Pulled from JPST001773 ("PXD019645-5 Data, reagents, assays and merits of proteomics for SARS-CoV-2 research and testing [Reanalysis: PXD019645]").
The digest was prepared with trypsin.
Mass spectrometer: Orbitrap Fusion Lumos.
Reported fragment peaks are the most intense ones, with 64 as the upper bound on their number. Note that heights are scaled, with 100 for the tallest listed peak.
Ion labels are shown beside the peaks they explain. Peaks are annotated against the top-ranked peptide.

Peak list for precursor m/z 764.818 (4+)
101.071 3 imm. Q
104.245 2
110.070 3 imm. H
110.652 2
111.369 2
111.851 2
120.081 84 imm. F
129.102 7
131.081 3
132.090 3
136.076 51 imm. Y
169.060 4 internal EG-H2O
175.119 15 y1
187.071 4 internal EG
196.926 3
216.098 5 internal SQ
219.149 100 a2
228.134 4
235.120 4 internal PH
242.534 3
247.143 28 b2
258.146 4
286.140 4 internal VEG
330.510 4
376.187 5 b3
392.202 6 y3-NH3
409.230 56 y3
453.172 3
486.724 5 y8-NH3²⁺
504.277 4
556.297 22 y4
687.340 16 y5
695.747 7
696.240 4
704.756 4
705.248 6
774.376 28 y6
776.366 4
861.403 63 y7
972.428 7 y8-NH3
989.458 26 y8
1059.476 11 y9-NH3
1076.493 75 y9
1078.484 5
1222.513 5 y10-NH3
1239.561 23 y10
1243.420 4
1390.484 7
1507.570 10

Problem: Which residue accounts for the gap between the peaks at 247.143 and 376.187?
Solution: The spacing of 129.044 matches glutamate (E), whose residue mass is 129.043.

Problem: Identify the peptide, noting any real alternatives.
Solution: FVEGVDSDYHDENM(ox)YYSQSSMFPHR
P(correct): 0.99

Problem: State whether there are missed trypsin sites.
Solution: No missed sites.

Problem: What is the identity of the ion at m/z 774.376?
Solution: m/z 774.376 is y6: the last 6 residues (SMFPHR), charge 1+.

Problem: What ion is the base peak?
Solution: m/z: 219.149 | Ion: a2 | Description: the first 2 residues (FV), charge 1+, minus CO